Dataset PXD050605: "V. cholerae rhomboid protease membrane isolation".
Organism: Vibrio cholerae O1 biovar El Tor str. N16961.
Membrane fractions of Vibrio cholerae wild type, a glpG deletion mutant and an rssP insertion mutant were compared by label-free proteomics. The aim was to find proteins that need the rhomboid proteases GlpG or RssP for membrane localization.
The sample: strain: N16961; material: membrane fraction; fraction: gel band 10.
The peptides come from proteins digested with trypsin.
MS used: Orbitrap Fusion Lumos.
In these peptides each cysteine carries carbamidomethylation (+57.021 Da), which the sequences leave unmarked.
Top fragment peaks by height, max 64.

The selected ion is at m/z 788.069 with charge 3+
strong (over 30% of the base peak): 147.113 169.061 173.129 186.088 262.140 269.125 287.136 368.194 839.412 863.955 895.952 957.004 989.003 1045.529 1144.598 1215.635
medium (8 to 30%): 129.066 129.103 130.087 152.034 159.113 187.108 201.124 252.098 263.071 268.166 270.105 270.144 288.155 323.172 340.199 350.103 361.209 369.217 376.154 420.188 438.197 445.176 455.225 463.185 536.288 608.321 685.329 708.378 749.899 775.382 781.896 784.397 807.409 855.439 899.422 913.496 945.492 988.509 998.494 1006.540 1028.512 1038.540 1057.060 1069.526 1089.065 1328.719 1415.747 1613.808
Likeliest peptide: GQTVSVIDM(ox)SLAVGGRPTTDVDK - 99%
Modified residues: oxidation on M9
Elemental formula: C98H168N28O37S
Source protein: Chemotaxis protein CheV (VC_2202, Q9KQ05)
Neutral mass: 2361.185 Da
Order taken from the database: G1-Q2, G15-R16, P17-D20
Labelled peaks:
mz,ion
129.103,y1-H2O
130.087,y1-NH3
147.113,y1
159.113,int(VS-CO)
169.061,b2-NH3
173.129,int(TV-CO)
186.088,b2
187.108,int(VS)
201.124,int(TV)
262.140,y2
263.071,int(DM(ox))
269.125,b3-H2O
270.144,int(TVS-H2O)
287.136,b3
288.155,int(TVS)
350.103,int(DM(ox)S)
361.209,y3
368.194,b4-H2O
376.154,int(IDM(ox))
455.225,b5-H2O
463.185,int(IDM(ox)S)
608.321,y12 2+
708.378,y14 2+
749.899,y15-CH4SO 2+
775.382,y7
781.896,y15 2+
807.409,y16-CH4SO 2+
839.412,y16 2+
863.955,y17-CH4SO 2+
895.952,y17 2+
945.492,y18 2+
957.004,y19-CH4SO 2+
988.509,y9
989.003,y19 2+
1006.540,y20-CH4SO 2+
1028.512,y10-NH3
1038.540,y20 2+
1045.529,y10
1057.060,y21-CH4SO 2+
1089.065,y21 2+
1144.598,y11
1215.635,y12
1328.719,y13
1415.747,y14
1613.808,y16-CH4SO